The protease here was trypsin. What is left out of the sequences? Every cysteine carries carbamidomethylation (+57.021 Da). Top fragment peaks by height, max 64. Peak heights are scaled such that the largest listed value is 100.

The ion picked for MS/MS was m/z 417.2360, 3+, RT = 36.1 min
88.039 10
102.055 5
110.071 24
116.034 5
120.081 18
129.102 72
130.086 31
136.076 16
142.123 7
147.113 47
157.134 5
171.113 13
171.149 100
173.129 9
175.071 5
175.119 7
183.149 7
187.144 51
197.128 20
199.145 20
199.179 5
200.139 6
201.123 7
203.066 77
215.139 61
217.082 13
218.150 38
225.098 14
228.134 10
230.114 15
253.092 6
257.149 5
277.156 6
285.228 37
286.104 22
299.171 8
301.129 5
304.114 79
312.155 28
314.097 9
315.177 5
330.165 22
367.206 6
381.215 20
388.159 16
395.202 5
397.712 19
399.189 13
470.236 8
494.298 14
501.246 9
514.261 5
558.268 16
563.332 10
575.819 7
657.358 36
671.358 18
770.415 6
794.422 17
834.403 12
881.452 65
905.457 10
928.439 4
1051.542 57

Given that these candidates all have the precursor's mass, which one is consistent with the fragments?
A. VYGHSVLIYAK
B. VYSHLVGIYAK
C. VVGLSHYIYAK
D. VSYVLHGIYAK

C

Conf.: 99%
Fragment ions:
  171.149 a2
  129.102 y1-H2O
  881.452 y7
  1051.542 y9
  147.113 y1
  218.150 y2
  657.358 y5
  130.086 y1-NH3
  110.071 imm H
  199.145 b2
  381.215 y3
  397.712 y6 2+
  794.422 y6
  388.159 internal SHY
  136.076 imm Y
  494.298 y4
  501.246 internal LSHY
  575.819 y10 2+
  201.123 y2-NH3
  200.139 y2-H2O
  395.202 internal GLSH